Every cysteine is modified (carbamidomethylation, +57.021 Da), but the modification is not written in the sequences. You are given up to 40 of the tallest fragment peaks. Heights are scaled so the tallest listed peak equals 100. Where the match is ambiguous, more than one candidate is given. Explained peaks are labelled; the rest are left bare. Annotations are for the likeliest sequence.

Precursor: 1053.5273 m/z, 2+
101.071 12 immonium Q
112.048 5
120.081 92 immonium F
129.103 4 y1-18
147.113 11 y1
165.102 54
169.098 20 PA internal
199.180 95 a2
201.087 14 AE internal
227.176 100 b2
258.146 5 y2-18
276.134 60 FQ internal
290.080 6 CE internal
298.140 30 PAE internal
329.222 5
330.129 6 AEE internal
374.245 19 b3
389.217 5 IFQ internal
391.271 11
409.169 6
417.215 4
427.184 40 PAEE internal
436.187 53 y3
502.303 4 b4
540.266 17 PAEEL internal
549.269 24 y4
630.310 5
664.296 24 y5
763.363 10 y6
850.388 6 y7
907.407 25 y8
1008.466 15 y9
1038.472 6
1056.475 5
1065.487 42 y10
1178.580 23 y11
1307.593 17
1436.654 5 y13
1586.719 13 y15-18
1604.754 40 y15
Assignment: LIFQPAEELGTGSVDICEK (confidence 0.99)
Modified residues: only the fixed ones | Elemental formula: C92H148N22O32S | Theoretical neutral mass: 2105.0351 Da | Mass error: +2.4 ppm | Backbone bonds with an ion: 14 of 18 | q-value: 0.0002 | Source protein: M20/M25/M40 family peptidase (TPE_0674, S5ZST7) | Position in protein: 129-147 | Precursor neutral mass: 2105.040 Da | Order not fixed by the main ion series: P5-A6, C17-E18

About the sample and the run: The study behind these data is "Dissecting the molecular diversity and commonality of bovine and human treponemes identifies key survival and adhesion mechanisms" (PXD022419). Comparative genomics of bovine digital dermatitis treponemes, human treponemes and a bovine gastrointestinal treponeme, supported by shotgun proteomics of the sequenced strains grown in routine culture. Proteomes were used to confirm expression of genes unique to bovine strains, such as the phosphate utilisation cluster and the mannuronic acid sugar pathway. The sample: organism: Treponema pedis; material: cell pellet. Proteins were proteolysed with trypsin. The instrument in this experiment was Q Exactive.